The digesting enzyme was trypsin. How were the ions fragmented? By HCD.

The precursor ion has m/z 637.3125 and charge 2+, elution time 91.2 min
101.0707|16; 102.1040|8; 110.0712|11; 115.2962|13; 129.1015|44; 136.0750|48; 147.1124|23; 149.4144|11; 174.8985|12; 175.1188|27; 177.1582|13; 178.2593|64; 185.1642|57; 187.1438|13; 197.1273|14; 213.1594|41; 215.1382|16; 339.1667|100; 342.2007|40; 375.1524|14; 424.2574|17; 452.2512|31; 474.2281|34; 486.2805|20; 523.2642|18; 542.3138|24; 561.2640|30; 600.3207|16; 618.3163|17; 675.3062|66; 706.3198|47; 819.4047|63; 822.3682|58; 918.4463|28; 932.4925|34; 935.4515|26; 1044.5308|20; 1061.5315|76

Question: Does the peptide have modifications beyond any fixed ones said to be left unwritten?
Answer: Yes, specifically cyclisation to pyroglutamate on the N-terminus.

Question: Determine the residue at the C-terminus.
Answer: R, arginine.

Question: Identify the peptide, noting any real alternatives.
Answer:
1) (pyro)-QVQLFNSPSDR (0.99)

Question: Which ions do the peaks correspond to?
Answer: b3+ at 339.1667 | y6+ at 675.3062 | y7+ at 822.3682 | y4+ at 474.2281 | b4+ at 452.2512 | y5+ at 561.2640 | y1+ at 175.1188 | y8+ at 935.4515 | y9-H2O++ at 523.2642 | a4+ at 424.2574 | immonium Q at 101.0707

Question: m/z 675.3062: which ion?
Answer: m/z 675.3062 is due to y6+, that is, the last 6 residues (NSPSDR), charge 1+.

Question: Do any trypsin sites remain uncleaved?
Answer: No.

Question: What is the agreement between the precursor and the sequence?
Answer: m/z (calc) = 637.3122; error = +0.5 ppm.

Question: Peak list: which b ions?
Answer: b3 and b4.